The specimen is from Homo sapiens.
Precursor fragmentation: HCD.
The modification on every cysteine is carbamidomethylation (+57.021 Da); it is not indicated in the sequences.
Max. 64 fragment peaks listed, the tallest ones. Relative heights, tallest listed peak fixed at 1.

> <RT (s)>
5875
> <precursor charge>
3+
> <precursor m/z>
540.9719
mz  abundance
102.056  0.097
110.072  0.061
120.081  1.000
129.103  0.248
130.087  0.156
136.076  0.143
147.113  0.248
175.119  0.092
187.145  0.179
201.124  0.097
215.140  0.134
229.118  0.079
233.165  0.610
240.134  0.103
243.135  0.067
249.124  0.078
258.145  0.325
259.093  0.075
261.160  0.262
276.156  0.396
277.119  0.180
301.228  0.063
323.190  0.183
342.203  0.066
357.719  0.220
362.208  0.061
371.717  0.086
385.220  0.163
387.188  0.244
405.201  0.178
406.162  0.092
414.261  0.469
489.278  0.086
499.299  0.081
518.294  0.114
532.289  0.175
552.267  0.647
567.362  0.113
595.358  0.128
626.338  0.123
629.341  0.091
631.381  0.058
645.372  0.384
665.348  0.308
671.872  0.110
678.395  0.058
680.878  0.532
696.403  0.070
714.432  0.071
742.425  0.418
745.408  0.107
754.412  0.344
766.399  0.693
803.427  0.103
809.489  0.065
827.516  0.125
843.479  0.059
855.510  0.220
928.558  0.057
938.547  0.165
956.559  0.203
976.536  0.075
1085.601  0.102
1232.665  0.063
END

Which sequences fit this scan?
{"LFIRDPLTLFEEK": "99%"}

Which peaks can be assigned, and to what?
147.11  y1
276.16  y2
405.20  y3
552.27  y4
665.35  y5
766.40  y6
976.54  y8
680.88  y11(2+)
754.41  y12(2+)
261.16  b2
645.37  b5
323.19  b5(2+)
742.43  b6
371.72  b6(2+)
855.51  b7
956.56  b8
129.10  y1-H2O
130.09  y1-NH3
258.15  y2-H2O
387.19  y3-H2O
671.87  y11-H2O(2+)
745.41  y12-H2O(2+)
938.55  b8-H2O
233.17  a2
714.43  a6
827.52  a7
928.56  a8
187.15  internal LT-CO
215.14  internal LT
249.12  internal FE-CO
259.09  internal EE
277.12  internal FE
362.21  internal TLF
385.22  internal IRD
406.16  internal FEE
532.29  internal FIRD
102.06  immonium E
120.08  immonium F